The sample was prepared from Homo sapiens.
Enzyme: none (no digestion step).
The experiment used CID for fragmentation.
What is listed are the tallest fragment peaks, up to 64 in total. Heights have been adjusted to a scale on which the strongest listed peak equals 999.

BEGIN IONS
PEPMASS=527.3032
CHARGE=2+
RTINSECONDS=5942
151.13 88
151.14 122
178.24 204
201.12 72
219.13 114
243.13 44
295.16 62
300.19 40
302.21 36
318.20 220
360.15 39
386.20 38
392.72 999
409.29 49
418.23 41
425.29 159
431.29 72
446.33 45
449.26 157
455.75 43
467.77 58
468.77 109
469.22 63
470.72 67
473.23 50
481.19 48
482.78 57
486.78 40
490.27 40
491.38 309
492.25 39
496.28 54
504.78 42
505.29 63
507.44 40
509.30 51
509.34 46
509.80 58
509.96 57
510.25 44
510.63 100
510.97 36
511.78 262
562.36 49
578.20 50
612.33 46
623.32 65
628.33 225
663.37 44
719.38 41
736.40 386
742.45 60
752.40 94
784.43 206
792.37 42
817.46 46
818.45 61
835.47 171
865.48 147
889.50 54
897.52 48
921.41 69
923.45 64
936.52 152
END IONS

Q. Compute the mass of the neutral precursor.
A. (m/z − 1.00728) × 2 = 1052.592 Da.

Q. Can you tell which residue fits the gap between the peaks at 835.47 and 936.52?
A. Gap: 101.05 | Match: threonine (T) | Residue mass: 101.05

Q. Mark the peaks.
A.
736.40: b6
318.20: y3
835.47: b7
936.52: b8
219.13: y2
431.29: y4
201.12: y2-H2O
623.32: b5
818.45: b7-NH3
817.46: b7-H2O
300.19: y3-H2O

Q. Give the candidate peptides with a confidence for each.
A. TIFNFIVTV, 98%
Likely interfering peptide: SIYQFLIAV/2 at m/z 527.30, with y3 302.21, b4 492.25, y5 562.36, b6 752.40, b7 865.48